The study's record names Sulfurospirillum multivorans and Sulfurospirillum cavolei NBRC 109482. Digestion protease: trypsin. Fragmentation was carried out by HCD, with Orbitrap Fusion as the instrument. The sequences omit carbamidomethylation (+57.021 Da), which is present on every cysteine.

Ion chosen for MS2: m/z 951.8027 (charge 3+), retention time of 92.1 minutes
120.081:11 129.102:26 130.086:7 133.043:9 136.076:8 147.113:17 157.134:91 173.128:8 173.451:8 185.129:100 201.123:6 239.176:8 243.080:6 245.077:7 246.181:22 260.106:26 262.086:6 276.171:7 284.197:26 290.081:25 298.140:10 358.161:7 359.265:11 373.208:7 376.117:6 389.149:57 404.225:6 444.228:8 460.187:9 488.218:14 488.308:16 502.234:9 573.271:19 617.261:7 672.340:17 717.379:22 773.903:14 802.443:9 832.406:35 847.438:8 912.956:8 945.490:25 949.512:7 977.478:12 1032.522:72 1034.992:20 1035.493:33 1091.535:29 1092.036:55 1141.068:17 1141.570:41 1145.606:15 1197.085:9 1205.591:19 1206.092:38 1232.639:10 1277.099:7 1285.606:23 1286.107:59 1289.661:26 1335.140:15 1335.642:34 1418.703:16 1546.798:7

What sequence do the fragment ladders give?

The neutral mass is 2852.386 Da for the 3+ precursor at m/z 951.8027.

y ladder, read from the C-terminal end, beginning with water plus a proton (19.018):
y1 147.113: +128.095 = K
y2 246.181: +99.068 = V
y3 359.265: +113.084 = L/I
y4 488.308: +129.043 = E
y6 717.379: +229.071 = a gap (could be D + N, in either order)
y7 832.406: +115.027 = D
y8 945.490: +113.084 = L/I
y9 1032.522: +87.032 = S
y10 1145.606: +113.084 = L/I
y11 1232.639: +87.033 = S
y12 1289.661: +57.022 = G
y13 1418.703: +129.042 = E
y14 1546.798: +128.095 = K
Between the last y ion and the whole peptide (MH+): 1306.60 = residues left unassigned

Start at 1.007 (a proton) and follow the b series from the N-terminus:
b2 185.129: +184.122 = a gap (could be A + L/I, in either order)
b3 284.197: +99.068 = V
b4 444.228: +160.031 = C(+57.02)
b5 573.271: +129.043 = E
b6 672.340: +99.069 = V

Given the precursor mass, the b ion at 672.340 and the y ion at 1546.798 break bonds that are 635.26 apart: residues left unassigned

What the steps support is <184.122>VCEV<635.26>KEGSLSLD<229.071>ELVK; they leave the rest open. L is written for L/I.

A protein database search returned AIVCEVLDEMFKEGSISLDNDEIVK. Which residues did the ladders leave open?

AI accounts for the 184.122 gap (calc. 184.121).
LDEMF accounts for the 635.26 gap (calc. 635.262).
ND accounts for the 229.071 gap (calc. 229.070).
Calculated mass 2852.382 Da; observed 2852.386 Da.

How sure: confident
Identified fragments: 147.113 (y1) | 246.181 (y2) | 359.265 (y3) | 488.308 (y4) | 717.379 (y6) | 832.406 (y7) | 945.490 (y8) | 1032.522 (y9) | 1145.606 (y10) | 1232.639 (y11) | 1289.661 (y12) | 1418.703 (y13) | 1546.798 (y14) | 773.903 (y14(2+)) | 847.438 (y15(2+)) | 912.956 (y16(2+)) | 977.478 (y17(2+)) | 1034.992 (y18(2+)) | 1091.535 (y19(2+)) | 1141.068 (y20(2+)) | 1205.591 (y21(2+)) | 1285.606 (y22(2+)) | 1335.140 (y23(2+)) | 185.129 (b2) | 284.197 (b3) | 444.228 (b4) | 573.271 (b5) | 672.340 (b6) | 129.102 (y1-H2O) | 130.086 (y1-NH3) | 1197.085 (y21-NH3(2+)) | 1277.099 (y22-NH3(2+)) | 157.134 (a2) | 173.128 (internal SI-CO) | 201.123 (internal SI) | 245.077 (internal DE) | 260.106 (internal VC) | 262.086 (internal CE-CO) | 276.171 (internal FK) | 290.081 (internal CE) | 358.161 (internal LDE) | 376.117 (internal DEM) | 389.149 (internal VCE) | 488.218 (internal VCEV) | 502.234 (internal IVCE) | 120.081 (immonium F) | 133.043 (immonium C(cam)) | 1035.493 (y18(2+) 13C) | 1092.036 (y19(2+) 13C) | 1141.570 (y20(2+) 13C) | 1206.092 (y21(2+) 13C) | 1286.107 (y22(2+) 13C) | 1335.642 (y23(2+) 13C)